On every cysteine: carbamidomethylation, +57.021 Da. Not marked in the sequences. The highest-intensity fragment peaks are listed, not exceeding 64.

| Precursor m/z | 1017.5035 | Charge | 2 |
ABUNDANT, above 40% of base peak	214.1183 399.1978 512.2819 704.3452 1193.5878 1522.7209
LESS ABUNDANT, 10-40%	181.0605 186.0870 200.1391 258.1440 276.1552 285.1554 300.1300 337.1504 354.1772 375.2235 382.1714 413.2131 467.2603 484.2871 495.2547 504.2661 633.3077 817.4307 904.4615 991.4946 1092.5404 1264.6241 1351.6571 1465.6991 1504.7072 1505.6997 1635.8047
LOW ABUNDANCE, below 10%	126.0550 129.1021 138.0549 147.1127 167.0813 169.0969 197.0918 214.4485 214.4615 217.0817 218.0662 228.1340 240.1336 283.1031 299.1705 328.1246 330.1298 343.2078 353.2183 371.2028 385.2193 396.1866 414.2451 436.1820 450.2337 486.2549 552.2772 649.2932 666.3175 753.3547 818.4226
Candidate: VNANIGNSATTSSIAEEVEK
Certainty: 0.99
Alternative assignments: n/a
Modified residues: none
Molecular formula: C83H140N24O35
Matched intensity: 82%
Backbone bonds with an ion: 18 of 19
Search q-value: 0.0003
Observed mass: 2032.992 Da
Peak assignments:
  129.1021 y1-H2O
  147.1127 y1
  186.0870 int NA
  197.0918 b2-NH3
  200.1391 int NI-CO
  214.1183 b2
  228.1340 int NI
  258.1440 y2-H2O
  276.1552 y2
  285.1554 b3
  299.1705 int ANI
  300.1300 int NAN
  330.1298 int AEE
  371.2028 a4
  375.2235 y3
  382.1714 b4-NH3
  399.1978 b4
  413.2131 int NANI
  484.2871 a5
  486.2549 y4-H2O
  495.2547 b5-NH3
  504.2661 y4
  512.2819 b5
  552.2772 b6-NH3
  633.3077 y5
  666.3175 b7-NH3
  704.3452 y6
  753.3547 b8-NH3
  817.4307 y7
  904.4615 y8
  991.4946 y9
  1092.5404 y10
  1193.5878 y11
  1264.6241 y12
  1351.6571 y13
  1465.6991 y14
  1504.7072 y15-H2O
  1505.6997 y15-NH3
  1522.7209 y15
  1635.8047 y16

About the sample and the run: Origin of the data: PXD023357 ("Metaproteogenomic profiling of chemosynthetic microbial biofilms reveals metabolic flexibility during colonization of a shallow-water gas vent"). Sample details: organism: microbial mat metagenome (Epsilon- and Gammaproteobacteria); material: filamentous microbial biofilm; setting: shallow-water marine gas vent, about 3 m depth; extract: total protein, Laemmli buffer and urea, in-gel trypsin digest; method: label-free nanoLC-MS/MS, C18, Q Exactive HF, data-dependent acquisition. The digest was prepared with trypsin.